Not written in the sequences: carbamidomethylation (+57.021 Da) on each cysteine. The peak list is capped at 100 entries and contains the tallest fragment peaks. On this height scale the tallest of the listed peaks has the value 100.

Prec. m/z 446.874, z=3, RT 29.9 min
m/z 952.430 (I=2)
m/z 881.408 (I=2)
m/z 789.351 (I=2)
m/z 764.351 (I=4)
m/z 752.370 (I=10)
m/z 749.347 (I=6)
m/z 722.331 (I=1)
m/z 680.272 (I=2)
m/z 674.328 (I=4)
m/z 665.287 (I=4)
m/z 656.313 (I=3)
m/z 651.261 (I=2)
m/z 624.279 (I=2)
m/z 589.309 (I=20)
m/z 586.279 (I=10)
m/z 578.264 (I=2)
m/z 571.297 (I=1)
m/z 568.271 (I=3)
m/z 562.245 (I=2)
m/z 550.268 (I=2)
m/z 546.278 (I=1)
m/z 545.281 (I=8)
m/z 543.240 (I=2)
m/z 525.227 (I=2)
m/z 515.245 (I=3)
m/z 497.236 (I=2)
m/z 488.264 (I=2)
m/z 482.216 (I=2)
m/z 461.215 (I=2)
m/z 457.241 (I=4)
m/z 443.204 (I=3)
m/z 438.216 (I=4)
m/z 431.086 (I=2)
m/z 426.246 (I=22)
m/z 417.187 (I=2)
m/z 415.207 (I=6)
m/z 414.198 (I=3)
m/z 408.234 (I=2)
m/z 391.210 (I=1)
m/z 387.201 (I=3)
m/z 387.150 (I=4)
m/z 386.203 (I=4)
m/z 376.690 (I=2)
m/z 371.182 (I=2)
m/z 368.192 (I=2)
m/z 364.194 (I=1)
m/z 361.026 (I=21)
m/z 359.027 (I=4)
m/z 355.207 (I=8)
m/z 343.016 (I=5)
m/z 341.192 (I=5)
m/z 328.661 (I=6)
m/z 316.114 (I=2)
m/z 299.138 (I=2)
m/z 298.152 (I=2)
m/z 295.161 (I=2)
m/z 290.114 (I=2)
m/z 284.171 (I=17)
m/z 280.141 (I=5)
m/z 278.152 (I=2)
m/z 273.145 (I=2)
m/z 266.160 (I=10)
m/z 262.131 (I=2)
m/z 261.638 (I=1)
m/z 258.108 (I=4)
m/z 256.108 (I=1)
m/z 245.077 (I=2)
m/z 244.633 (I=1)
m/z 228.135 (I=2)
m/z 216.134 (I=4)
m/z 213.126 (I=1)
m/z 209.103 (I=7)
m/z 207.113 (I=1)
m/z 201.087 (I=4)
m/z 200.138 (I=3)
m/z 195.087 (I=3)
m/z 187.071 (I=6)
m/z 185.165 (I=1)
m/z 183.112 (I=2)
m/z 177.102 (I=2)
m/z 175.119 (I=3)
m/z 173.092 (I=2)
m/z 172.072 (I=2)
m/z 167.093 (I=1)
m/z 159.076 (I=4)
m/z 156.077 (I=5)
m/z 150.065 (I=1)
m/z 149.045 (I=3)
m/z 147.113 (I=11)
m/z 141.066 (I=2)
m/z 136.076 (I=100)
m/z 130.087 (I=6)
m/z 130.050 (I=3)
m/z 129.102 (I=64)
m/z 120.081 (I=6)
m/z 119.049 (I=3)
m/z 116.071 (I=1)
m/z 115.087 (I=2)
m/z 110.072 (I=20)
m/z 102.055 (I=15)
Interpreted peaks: 102.055 = imm(E); 110.072 = imm(H); 120.081 = imm(F); 129.102 = y1-H2O; 130.087 = y1-NH3; 136.076 = imm(Y); 147.113 = y1; 216.134 = b2; 244.633 = y4^2; 266.160 = y2-H2O; 273.145 = y5^2; 284.171 = y2; 328.661 = y6-H2O^2; 341.192 = y3; 387.201 = b4; 488.264 = y4; 525.227 = y9-NH3^2; 545.281 = y5; 550.268 = b5; 562.245 = y10^2; 656.313 = y6-H2O; 665.287 = b6; 674.328 = y6; 789.351 = y7; 952.430 = y8
Match: SKGNYDEGFGHK [99%]
Modifications: none | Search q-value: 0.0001
Further peaks fit a co-eluting peptide: AKADAEYYAAHK (3+, m/z 446.55): 200.138 = b2; 355.207 = y3; 386.203 = b4; 426.246 = y4; 457.241 = b5; 586.279 = b6; 589.309 = y5; 749.347 = b7; 752.370 = y6

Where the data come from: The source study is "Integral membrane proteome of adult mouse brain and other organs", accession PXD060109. The sample analysed here came from Mus musculus. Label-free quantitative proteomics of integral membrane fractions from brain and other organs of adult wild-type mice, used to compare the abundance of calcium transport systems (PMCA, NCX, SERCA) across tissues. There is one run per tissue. Conditions of this sample: genotype: wild type; material: intestine; extract: integral membrane fraction (carbonate-extracted); time: adult. Proteins were subjected to digestion with trypsin.